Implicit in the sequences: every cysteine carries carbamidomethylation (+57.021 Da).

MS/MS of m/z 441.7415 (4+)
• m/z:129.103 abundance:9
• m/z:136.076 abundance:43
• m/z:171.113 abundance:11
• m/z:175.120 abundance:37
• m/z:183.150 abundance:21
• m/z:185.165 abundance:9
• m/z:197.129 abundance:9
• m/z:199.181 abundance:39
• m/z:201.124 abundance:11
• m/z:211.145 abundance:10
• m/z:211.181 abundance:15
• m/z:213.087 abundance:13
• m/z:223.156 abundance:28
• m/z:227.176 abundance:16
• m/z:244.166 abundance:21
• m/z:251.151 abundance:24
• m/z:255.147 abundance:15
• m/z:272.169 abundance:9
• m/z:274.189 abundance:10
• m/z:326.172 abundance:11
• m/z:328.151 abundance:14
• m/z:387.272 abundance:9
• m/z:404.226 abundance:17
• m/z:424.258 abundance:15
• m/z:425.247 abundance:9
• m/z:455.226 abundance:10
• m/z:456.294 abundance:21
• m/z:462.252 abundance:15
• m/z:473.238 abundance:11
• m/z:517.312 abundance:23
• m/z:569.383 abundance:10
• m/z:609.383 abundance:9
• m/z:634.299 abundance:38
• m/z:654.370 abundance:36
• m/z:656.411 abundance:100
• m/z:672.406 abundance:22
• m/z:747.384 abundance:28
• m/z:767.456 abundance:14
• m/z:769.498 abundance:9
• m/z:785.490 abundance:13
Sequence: KDQTLFTYLHLAASR
Estimated confidence: strong, 90%
Mods: none; Formula: C80H126N22O23; Calculated mass: 1762.9366 Da; Mass error: +0.2 ppm; Explained intensity: 24%; Protein match: Alanine dehydrogenase (ald2, A0ABY3Z976); Taxon: Streptomyces rimosus; Precursor neutral mass: 1762.937 Da
Marked peaks: y1 = 175.120, y4 = 404.226, y5 = 517.312, y6 = 654.370, y7 = 767.456, b4 = 473.238, b4-18 = 455.226, immonium Y = 136.076

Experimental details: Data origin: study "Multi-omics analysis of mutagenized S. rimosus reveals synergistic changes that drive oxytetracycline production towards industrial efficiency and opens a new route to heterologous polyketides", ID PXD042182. This sample is of Streptomyces rimosus subsp. rimosus origin. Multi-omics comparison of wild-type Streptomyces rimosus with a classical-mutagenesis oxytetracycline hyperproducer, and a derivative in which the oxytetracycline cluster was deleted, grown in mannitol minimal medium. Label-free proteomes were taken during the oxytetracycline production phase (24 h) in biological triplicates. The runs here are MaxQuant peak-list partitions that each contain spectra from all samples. Cleaved with trypsin. The instrument used was Q Exactive HF. The peak lists were processed by MaxQuant, which moves fragments of known charge to their 1+ m/z.